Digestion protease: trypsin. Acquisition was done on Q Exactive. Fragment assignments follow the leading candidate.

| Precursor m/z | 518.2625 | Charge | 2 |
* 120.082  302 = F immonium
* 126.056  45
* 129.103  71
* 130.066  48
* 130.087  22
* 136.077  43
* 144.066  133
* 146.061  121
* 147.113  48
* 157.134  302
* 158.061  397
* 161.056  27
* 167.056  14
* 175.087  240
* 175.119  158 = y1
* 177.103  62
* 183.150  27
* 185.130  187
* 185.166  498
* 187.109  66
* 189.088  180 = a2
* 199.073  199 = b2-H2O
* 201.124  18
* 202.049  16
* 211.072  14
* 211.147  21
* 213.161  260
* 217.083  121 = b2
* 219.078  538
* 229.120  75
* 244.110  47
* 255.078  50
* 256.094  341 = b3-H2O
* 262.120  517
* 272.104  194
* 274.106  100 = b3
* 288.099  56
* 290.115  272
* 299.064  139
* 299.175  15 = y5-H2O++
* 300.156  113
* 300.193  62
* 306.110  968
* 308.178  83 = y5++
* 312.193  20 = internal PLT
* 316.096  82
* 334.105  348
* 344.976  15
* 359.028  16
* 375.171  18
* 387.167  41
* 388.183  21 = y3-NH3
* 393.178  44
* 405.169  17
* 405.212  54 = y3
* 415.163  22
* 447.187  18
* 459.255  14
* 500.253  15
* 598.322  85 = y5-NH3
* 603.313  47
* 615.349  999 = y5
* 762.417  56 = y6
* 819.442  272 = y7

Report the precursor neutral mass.
Take the m/z, subtract 1.00728, multiply what remains by 2, and you get 1034.510 Da.

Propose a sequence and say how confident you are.
DTGFPLTER
Confidence: 99%

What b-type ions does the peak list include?
b2 and b3.

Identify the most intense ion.
m/z 615.349: y5, the last 5 residues (PLTER), charge 1+.